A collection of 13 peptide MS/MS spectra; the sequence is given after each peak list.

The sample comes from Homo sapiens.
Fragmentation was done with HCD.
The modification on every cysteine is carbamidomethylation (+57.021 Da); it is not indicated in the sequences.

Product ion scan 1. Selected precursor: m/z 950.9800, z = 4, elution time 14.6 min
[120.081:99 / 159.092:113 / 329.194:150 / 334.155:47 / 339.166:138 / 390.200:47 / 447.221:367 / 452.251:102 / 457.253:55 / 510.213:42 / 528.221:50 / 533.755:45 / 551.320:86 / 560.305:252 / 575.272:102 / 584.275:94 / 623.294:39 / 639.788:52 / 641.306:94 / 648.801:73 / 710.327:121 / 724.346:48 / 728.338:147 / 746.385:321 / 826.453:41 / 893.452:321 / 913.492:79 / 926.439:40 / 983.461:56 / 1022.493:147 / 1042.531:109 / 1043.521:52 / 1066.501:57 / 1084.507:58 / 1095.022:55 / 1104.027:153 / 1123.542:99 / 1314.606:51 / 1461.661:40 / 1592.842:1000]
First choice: GSVDFKKNWIQYKEGFGHLSPTGTTEFWLGNEK
How sure: 90%
Taxon: Homo sapiens
Fragment ions:
390.200 y3
447.221 y4
560.305 y5
746.385 y6
893.452 y7
1022.493 y8
1123.542 y9
641.306 y11^2
1104.027 y20^2
1095.022 y20-H2O^2
334.155 internal-FW
120.081 imm F
159.092 imm W

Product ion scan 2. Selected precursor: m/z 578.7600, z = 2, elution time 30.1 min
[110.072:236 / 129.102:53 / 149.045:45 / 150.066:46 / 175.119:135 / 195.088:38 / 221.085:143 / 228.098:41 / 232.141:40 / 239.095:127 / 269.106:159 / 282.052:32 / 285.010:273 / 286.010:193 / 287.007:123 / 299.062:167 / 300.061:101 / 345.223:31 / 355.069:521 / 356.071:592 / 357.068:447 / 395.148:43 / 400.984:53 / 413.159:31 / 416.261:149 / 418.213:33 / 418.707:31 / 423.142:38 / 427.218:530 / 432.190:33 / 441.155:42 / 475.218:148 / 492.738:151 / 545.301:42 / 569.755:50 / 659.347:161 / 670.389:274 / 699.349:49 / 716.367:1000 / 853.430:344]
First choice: GN(+0.98)MHGNEALGR
How sure: 99%
Taxon: Homo sapiens
Fragment ions:
175.119 y1
232.141 y2
345.223 y3
416.261 y4
545.301 y5
659.347 y6
716.367 y7
853.430 y8
427.218 y8^2
492.738 y9^2
441.155 b4
699.349 y7-NH3
418.213 y8-H2O^2
418.707 y8-NH3^2
423.142 b4-H2O
413.159 a4
569.755 p-H2O^2
195.088 internal-HG
269.106 internal-MH
110.072 imm H

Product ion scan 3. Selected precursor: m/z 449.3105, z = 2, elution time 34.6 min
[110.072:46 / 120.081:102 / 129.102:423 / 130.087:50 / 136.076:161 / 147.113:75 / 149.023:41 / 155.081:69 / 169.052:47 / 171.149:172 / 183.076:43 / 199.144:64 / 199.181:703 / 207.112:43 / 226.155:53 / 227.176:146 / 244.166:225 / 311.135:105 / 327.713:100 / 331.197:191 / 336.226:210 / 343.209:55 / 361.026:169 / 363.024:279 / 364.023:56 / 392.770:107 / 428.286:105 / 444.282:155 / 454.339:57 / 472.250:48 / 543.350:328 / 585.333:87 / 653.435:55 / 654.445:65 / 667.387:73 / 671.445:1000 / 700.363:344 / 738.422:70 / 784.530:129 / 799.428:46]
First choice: LIKVLSPK
How sure: 99%
Taxon: Homo sapiens
Fragment ions:
147.113 y1
244.166 y2
331.197 y3
444.282 y4
543.350 y5
671.445 y6
336.226 y6^2
784.530 y7
392.770 y7^2
227.176 b2
454.339 b4
129.102 y1-H2O
130.087 y1-NH3
226.155 y2-H2O
653.435 y6-H2O
327.713 y6-NH3^2
199.181 a2
428.286 internal-KVLS

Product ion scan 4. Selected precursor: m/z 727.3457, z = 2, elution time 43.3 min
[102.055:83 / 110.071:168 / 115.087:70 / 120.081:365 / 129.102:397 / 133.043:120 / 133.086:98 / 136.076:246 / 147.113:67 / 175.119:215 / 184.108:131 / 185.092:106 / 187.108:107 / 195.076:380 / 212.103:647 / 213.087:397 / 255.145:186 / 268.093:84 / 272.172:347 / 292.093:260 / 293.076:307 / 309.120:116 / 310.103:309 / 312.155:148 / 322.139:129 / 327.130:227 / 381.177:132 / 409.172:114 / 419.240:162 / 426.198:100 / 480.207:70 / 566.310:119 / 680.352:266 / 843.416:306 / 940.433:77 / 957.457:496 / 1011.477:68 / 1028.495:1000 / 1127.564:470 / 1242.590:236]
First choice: NPDVANYNFFPR
How sure: 99%
Taxon: Homo sapiens
Fragment ions:
175.119 y1
272.172 y2
419.240 y3
566.310 y4
680.352 y5
843.416 y6
957.457 y7
1028.495 y8
1127.564 y9
1242.590 y10
212.103 b2
327.130 b3
426.198 b4
255.145 y2-NH3
940.433 y7-NH3
1011.477 y8-NH3
195.076 b2-NH3
309.120 b3-H2O
310.103 b3-NH3
409.172 b4-NH3
480.207 b5-NH3
184.108 a2
185.092 internal-PD-CO
213.087 internal-PD
312.155 internal-PDV
120.081 imm F
136.076 imm Y

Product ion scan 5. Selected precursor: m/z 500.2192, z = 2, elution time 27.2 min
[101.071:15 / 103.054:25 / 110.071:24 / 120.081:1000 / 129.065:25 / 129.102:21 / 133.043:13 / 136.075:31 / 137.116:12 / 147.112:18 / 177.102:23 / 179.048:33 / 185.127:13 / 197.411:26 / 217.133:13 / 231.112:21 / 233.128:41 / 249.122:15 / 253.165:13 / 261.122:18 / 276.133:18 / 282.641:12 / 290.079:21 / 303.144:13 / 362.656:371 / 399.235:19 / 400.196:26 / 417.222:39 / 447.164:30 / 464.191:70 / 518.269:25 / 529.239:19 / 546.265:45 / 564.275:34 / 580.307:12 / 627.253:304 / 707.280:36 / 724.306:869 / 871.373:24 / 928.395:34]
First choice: AGFPYREC
How sure: 99%
Taxon: Homo sapiens
Fragment ions:
179.048 y1
464.191 y3
627.253 y4
724.306 y5
362.656 y5^2
871.373 y6
928.395 y7
129.065 b2
276.133 b3
290.079 y2-H2O
447.164 y3-NH3
707.280 y5-NH3
101.071 a2
233.128 internal-PY-CO
261.122 internal-PY
417.222 internal-PYR
546.265 internal-PYRE
120.081 imm F
133.043 imm C(cam)
136.075 imm Y

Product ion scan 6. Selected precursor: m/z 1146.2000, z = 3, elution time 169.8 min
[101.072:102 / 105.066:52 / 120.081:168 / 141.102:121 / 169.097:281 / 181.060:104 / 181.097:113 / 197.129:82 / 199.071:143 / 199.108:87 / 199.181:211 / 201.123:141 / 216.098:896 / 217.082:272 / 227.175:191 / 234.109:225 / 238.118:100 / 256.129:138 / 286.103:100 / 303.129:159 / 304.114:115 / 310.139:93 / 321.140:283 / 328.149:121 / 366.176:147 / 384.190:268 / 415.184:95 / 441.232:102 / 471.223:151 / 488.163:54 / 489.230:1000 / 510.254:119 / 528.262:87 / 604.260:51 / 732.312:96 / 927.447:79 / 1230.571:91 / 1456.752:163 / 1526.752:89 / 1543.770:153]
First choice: LITSFLELHCLESPTELSQSSDSEAGDPASQS isolated at M+1
How sure: 90%
Taxon: Homo sapiens
Fragment ions:
234.109 y2
321.140 y3
489.230 y5
604.260 y6
732.312 y8
227.175 b2
1456.752 b12
1543.770 b13
216.098 y2-H2O
217.082 y2-NH3
303.129 y3-H2O
304.114 y3-NH3
471.223 y5-H2O
199.181 a2
141.102 internal-PA-CO
169.097 internal-PA
181.097 internal-PT-H2O
199.108 internal-PT
201.123 internal-LS
238.118 internal-PAS-H2O
256.129 internal-PAS
310.139 internal-PTE-H2O
328.149 internal-PTE
384.190 internal-PASQ
415.184 internal-ESPT
441.232 internal-PTEL
528.262 internal-PTELS
101.072 imm Q
120.081 imm F

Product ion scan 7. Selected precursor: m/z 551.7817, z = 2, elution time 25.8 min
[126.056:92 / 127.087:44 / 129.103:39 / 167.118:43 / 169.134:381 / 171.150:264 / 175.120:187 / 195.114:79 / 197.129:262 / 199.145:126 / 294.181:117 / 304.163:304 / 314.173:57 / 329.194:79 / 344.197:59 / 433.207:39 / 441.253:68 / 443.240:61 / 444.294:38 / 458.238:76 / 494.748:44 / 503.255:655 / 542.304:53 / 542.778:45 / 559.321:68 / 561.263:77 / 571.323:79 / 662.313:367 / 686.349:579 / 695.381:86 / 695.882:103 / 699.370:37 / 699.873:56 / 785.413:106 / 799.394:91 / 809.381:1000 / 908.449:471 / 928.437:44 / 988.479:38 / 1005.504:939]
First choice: PPVFTQEER
How sure: 99%
Taxon: Homo sapiens
Fragment ions:
175.120 y1
304.163 y2
433.207 y3
561.263 y4
662.313 y5
809.381 y6
908.449 y7
1005.504 y8
503.255 y8^2
195.114 b2
294.181 b3
441.253 b4
542.304 b5
799.394 b7
928.437 b8
988.479 y8-NH3
167.118 a2
542.778 p-H2O^2
169.134 internal-PV-CO
197.129 internal-PV
344.197 internal-PVF

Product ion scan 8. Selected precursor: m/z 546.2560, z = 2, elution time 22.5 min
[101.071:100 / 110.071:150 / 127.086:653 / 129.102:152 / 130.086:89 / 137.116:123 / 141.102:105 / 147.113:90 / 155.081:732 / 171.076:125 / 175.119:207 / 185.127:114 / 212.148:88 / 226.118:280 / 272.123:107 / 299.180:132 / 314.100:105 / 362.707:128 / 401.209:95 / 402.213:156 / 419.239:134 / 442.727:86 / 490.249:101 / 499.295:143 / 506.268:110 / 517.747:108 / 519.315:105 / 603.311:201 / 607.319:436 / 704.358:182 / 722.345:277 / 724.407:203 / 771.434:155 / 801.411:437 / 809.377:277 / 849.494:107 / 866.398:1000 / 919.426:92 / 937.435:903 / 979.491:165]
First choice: GPAGSDTSPFR
How sure: 99%
Taxon: Homo sapiens
Fragment ions:
175.119 y1
419.239 y3
506.268 y4
607.319 y5
722.345 y6
809.377 y7
866.398 y8
937.435 y9
517.747 y10^2
155.081 b2
226.118 b3
402.213 y3-NH3
919.426 y9-H2O
127.086 a2

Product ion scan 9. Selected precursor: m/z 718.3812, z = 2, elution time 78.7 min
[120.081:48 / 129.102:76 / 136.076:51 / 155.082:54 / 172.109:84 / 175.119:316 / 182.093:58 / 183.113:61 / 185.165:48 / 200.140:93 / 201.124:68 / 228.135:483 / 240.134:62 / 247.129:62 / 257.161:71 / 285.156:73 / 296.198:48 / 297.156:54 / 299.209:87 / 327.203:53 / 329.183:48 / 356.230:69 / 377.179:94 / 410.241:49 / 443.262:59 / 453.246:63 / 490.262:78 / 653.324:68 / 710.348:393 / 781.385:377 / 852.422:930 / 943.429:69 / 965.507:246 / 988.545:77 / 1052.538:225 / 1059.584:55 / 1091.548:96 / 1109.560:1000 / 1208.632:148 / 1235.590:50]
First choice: GGLVGSIAAGYLSDR
How sure: 99%
Taxon: Homo sapiens
Fragment ions:
175.119 y1
377.179 y3
490.262 y4
653.324 y5
710.348 y6
781.385 y7
852.422 y8
965.507 y9
1052.538 y10
1109.560 y11
1208.632 y12
228.135 b3
327.203 b4
1059.584 b12
1091.548 y11-H2O
453.246 b6-H2O
200.140 a3
299.209 a4
183.113 internal-SI-H2O
201.124 internal-SI
329.183 internal-GSIA
136.076 imm Y

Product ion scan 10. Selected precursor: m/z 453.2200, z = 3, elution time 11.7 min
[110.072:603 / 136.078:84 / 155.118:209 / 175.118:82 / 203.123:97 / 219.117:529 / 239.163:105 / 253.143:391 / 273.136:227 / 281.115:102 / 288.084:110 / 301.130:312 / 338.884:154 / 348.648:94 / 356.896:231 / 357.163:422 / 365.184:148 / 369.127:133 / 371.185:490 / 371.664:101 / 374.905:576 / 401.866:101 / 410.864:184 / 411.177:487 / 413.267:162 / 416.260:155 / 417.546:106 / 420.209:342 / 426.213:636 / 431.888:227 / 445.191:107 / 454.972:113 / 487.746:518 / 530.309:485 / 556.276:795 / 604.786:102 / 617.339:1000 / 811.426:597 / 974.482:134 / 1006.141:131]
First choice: M(+15.99)VHYGHSNQLR
How sure: 99%
Taxon: Homo sapiens
Fragment ions:
175.118 y1
416.260 y3
530.309 y4
617.339 y5
811.426 y7
974.482 y8
487.746 y8^2
556.276 y9^2
371.185 y9^3
219.117 a2
431.888 p-CH4SO^3
273.136 internal-HY-CO
301.130 internal-HY
110.072 imm H
136.078 imm Y

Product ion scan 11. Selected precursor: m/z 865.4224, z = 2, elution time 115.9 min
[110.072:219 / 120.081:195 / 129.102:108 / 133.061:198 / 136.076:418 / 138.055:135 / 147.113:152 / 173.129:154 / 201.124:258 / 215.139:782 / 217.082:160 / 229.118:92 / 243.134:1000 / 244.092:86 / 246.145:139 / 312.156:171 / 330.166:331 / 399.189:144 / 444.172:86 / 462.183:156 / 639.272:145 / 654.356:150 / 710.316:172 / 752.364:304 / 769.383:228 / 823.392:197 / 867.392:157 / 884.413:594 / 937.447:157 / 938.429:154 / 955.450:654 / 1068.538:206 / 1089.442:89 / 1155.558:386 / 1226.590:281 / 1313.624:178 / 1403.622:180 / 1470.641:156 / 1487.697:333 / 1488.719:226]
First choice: IESSSASLAN(+0.98)GHTLDLN
How sure: 99%
Taxon: Homo sapiens
Fragment ions:
133.061 y1
246.145 y2
769.383 y7
884.413 y8
955.450 y9
1068.538 y10
1155.558 y11
1226.590 y12
1313.624 y13
1487.697 y15
243.134 b2
330.166 b3
229.118 y2-NH3
752.364 y7-NH3
867.392 y8-NH3
937.447 y9-H2O
938.429 y9-NH3
312.156 b3-H2O
399.189 b4-H2O
215.139 a2
173.129 internal-SL-CO
201.124 internal-SL
217.082 internal-ES
244.092 internal-AN(+0.98)G
110.072 imm H

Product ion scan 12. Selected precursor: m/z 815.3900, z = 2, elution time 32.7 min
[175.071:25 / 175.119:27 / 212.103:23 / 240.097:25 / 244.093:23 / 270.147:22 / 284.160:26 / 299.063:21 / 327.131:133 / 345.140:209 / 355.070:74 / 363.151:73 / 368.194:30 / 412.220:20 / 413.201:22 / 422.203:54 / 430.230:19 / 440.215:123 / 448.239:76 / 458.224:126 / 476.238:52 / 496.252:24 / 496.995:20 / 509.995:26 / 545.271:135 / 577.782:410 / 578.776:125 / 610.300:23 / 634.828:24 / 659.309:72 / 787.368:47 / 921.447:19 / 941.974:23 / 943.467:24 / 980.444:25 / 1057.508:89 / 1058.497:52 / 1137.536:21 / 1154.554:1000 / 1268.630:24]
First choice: SSSTLPGGGVQNPSADR
How sure: 90%
Taxon: Homo sapiens
Fragment ions:
175.119 y1
545.271 y5
659.309 y6
787.368 y7
943.467 y9
1057.508 y11
1154.554 y12
577.782 y12^2
175.071 b2
363.151 b4
476.238 b5
1137.536 y12-NH3
244.093 b3-H2O
345.140 b4-H2O
458.224 b5-H2O
448.239 a5
212.103 internal-NP
368.194 internal-PGGGV
496.252 internal-PGGGVQ

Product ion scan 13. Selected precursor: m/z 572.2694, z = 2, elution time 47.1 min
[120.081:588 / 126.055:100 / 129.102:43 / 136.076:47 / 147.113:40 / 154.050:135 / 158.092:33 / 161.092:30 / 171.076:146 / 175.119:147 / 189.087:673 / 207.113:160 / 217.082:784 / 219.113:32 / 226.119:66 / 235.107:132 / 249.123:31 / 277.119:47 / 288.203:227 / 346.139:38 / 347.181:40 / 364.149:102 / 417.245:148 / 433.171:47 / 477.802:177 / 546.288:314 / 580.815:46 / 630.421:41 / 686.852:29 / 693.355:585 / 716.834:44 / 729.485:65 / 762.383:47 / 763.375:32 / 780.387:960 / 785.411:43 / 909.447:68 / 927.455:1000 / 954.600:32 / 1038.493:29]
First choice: SEFSFEELR
How sure: 99%
Taxon: Homo sapiens
Fragment ions:
175.119 y1
288.203 y2
417.245 y3
546.288 y4
693.355 y5
347.181 y5^2
780.387 y6
927.455 y7
217.082 b2
364.149 b3
158.092 y1-NH3
762.383 y6-H2O
909.447 y7-H2O
1038.493 y8-H2O
346.139 b3-H2O
433.171 b4-H2O
189.087 a2
207.113 internal-FS-CO
235.107 internal-FS
249.123 internal-EF-CO
277.119 internal-EF
120.081 imm F